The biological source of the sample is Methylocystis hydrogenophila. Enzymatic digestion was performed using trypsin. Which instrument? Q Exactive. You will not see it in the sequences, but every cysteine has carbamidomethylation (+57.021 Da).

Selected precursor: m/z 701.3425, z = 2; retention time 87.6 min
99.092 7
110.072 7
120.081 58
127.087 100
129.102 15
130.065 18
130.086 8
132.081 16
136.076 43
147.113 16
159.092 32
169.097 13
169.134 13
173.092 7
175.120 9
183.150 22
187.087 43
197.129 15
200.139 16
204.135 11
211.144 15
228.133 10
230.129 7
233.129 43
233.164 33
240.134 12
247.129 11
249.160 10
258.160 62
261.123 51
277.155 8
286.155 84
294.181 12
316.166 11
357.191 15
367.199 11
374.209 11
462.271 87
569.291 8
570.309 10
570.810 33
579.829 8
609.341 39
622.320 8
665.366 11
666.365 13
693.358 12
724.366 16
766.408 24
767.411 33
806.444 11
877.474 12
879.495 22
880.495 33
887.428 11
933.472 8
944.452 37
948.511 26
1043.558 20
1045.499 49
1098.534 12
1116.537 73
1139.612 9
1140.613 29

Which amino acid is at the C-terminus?
K = lysine.

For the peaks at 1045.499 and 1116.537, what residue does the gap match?
The two peaks differ by 71.038; this matches alanine (A), residue mass 71.037.

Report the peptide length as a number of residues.
Its length is 12 residues.

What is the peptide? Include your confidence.
#1 VWATGYDFPAFK (0.99)

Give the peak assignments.
mz,ion
120.08,immonium F
129.10,y1-H2O
130.09,y1-NH3
136.08,immonium Y
147.11,y1
159.09,immonium W
169.10,int. PA
173.09,int. AT
258.16,a2
277.16,y2-NH3
286.16,b2
294.18,y2
316.17,int. FPA
357.19,b3
462.27,y4
609.34,y5
724.37,y6
887.43,y7
944.45,y8
1045.50,y9
1098.53,y10-H2O
1116.54,y10

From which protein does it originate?
ABC transporter substrate-binding protein (LMG27198_19210, A0A9W6GU58, Methylocystis echinoides), residues 307 to 318 (not unique: other genes encoding it, 2).

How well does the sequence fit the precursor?
Calc. m/z 701.3455, error -4.3 ppm.

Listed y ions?
y1, y2, y4, y5, y6, y7, y8, y9 and y10.